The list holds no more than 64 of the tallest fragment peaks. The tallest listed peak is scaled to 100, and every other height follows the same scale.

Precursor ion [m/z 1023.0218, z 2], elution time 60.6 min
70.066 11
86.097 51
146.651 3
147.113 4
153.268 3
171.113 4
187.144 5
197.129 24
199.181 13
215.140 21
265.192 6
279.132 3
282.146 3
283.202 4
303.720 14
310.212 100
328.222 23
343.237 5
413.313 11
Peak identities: 147.113 [y1 +K], 343.237 [y3 +PV], 215.140 [b2 +IT], 328.222 [b3 +L], 197.129 [b2-18], 310.212 [b3-18], 187.144 [a2], 70.066 [imm P], 86.097 [imm L/I]
Matches:
#1 ITLIPTTEEIEM[Oxidation]GEEPVK 60%
#2 none of these 40%
Neutral mass: 2044.029 Da

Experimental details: Organism: Fructobacillus tropaeoli. The study examines how the lactic acid bacterium Fructobacillus tropaeoli CRL 2034 makes selenoproteins. Cells were grown with 0 or 5 ppm selenium, and their cell-free extracts were separated by size-exclusion chromatography with selenium detection by ICP-MS. The main selenium peak was then digested and analysed by shotgun proteomics. The proteins underwent trypsin digestion. Instrument used: Q Exactive HF. Fragmentation used: HCD.